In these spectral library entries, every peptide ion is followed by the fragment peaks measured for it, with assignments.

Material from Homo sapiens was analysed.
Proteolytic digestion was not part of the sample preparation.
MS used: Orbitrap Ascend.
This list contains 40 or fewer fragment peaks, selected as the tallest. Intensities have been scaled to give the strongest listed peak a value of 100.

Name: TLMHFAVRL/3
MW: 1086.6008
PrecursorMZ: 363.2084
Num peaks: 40
110.0714 27 immonium H
123.0807 6
169.1340 11
184.0737 6
187.1443 47 a2
216.1829 9
239.1540 20
241.1114 8 int(MH-CO)
251.0469 5
252.0807 11
252.2042 30
269.1067 32 int(MH)
271.1761 5 y2-NH3
275.1262 6
281.2312 14
285.1345 6 int(HF)
299.1273 5
299.1645 7
301.1430 5
303.1214 6
309.2257 19
317.1350 7
317.1753 6
327.1234 8
327.1589 11
327.2362 31
345.1323 16
345.1686 20
382.1913 6 int(LMH)
387.1548 6
387.2713 7 y3
458.3088 31 y4
467.3799 17
492.2928 23
605.3776 100 y5
629.3499 22
640.3916 11
742.4356 96 y6
838.4368 8
873.4789 20 y7
Estimated probability: 0.99

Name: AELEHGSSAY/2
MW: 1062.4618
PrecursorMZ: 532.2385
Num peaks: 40
110.0714 2 immonium H
129.1022 6
130.0863 2
135.0353 2
136.0758 8 immonium Y
147.1130 3
165.0548 6
166.0533 2
173.0927 2 a2
182.0813 8 y1
183.1128 3
201.1236 3
311.1461 4
326.1358 2
326.2076 6
357.2503 5
436.2926 3
454.3026 60
475.2189 4
523.2890 3
537.2778 3
571.2737 2
592.2396 3
609.2631 100
637.2946 2 b6
706.3161 7 b7-H2O
720.3227 10
724.3281 2 b7
750.3160 2
751.4776 2
793.3476 5 b8-H2O
811.3582 3 b8
824.3412 2
826.3444 2
863.3901 4 y8
864.3890 9 b9-H2O
882.3960 8 b9
908.5128 2
935.4897 2
1062.5719 42
Estimated probability: 0.99

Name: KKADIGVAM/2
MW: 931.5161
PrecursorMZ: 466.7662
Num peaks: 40
129.0661 7
129.1025 7
133.0320 17
136.0759 38
141.1024 10
150.0585 43 y1
157.0610 12
165.0549 28
169.0974 6
182.0815 37
221.0958 45 y2
228.0983 12
240.0981 11
311.1355 11
323.1719 16
344.6930 69
350.1716 14
393.1887 12
394.1711 8
411.1993 17
412.1822 18
429.2101 18
504.2466 20
513.2415 7
556.3467 8 b5
565.2736 37
566.2601 14
583.2843 100
591.3258 54
613.3678 15 b6
684.3994 22
684.4426 25 a7
688.3788 97
712.4363 77 b7
733.3656 25
751.3744 13
755.4791 11 a8
759.4167 25
783.4736 34 b8
932.5223 14 precursor
Estimated probability: 0.99